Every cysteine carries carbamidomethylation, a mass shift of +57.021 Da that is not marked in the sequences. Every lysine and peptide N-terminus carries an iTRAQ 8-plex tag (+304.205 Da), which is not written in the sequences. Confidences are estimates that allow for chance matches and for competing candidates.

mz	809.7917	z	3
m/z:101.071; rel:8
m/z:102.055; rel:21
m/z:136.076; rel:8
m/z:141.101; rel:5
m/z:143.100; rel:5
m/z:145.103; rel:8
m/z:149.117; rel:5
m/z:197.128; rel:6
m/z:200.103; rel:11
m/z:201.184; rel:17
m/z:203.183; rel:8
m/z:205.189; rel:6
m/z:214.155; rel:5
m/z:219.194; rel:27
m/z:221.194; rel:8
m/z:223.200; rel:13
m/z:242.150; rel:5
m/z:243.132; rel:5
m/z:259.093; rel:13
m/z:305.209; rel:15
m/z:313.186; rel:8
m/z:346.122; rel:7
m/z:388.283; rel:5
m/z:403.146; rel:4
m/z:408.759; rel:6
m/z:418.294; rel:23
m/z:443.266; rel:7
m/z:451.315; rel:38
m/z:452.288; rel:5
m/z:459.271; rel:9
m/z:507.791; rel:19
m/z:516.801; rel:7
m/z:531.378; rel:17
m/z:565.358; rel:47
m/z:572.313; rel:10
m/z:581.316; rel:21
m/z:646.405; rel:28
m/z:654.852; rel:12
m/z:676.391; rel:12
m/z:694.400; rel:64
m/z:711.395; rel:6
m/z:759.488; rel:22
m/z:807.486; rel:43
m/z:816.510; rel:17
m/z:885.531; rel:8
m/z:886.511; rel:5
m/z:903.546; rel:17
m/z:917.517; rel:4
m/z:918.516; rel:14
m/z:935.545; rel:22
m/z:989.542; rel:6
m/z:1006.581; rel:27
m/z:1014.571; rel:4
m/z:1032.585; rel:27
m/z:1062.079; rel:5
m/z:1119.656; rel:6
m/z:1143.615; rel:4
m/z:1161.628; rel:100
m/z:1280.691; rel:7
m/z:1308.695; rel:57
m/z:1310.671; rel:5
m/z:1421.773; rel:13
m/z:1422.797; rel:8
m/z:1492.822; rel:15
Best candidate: LLDLGSEEFLAQLENK (prob. 99%)
Modified residues: only the fixed ones | Molecular formula: C95[13C]14H179N25[15N]2O34 | Matched intensity: 76% | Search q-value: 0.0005 | Source protein: phosphoribosylaminoimidazole carboxylase (PHATRDRAFT_56626, B7FS21) | Protein positions: 587-602 | Observed mass: 2426.353 Da
Peaks accounted for: b8 at 1161.63 | y3 at 694.40 | b9 at 1308.70 | y2 at 565.36 | y4 at 807.49 | y1 at 451.32 | b3 at 646.41 | b7 at 1032.59 | y6 at 1006.58 | b1 at 418.29 | b4 at 759.49 | y5 at 935.55 | Imm-E at 102.06 | b2 at 531.38 | b6 at 903.55 | b5 at 816.51 | b11 at 1492.82 | intact tag at 305.21 | y5-NH3 at 918.52 | int EE at 259.09 | b10 at 1421.77 | y3-H2O at 676.39 | int AQ at 200.10 | y5-H2O 2+ at 459.27 | Imm-Q at 101.07 | b6-H2O at 885.53 | int LAQ at 313.19 | a9 at 1280.69 | int SEE at 346.12 | y6-NH3 at 989.54 | y7 at 1119.66 | int QL at 242.15 | int QL-CO at 214.16 | int LE at 243.13 | int GSEE at 403.15 | b7-H2O at 1014.57 | b8-H2O at 1143.62

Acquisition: Organism of origin: Phaeodactylum tricornutum. Digestion enzyme: trypsin. Source instrument: LTQ Orbitrap Velos.